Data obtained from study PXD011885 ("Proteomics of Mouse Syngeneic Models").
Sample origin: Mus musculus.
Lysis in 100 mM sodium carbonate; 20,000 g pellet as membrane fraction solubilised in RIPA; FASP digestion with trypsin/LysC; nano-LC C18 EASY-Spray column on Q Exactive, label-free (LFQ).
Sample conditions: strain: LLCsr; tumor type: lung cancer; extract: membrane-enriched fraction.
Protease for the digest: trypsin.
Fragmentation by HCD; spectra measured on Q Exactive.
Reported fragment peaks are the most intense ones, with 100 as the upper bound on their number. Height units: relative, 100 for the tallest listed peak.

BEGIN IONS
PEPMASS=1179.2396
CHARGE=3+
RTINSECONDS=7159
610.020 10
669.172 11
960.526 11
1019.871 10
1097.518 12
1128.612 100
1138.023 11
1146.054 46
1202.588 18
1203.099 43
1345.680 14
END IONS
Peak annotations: y9 (960.526), y20^2+ (1097.518), y11 (1128.612), y21^2+ (1146.054), y22^2+ (1202.588), y22^2+ 13C (1203.099)
Rank 1: GVNWC[Carbamidomethyl]ETTALLPNGGC[Carbamidomethyl]QYLC[Carbamidomethyl]LPAPQIGPHSPK, 60%; else another sequence or form, 40%
Observed mass: 3534.697 Da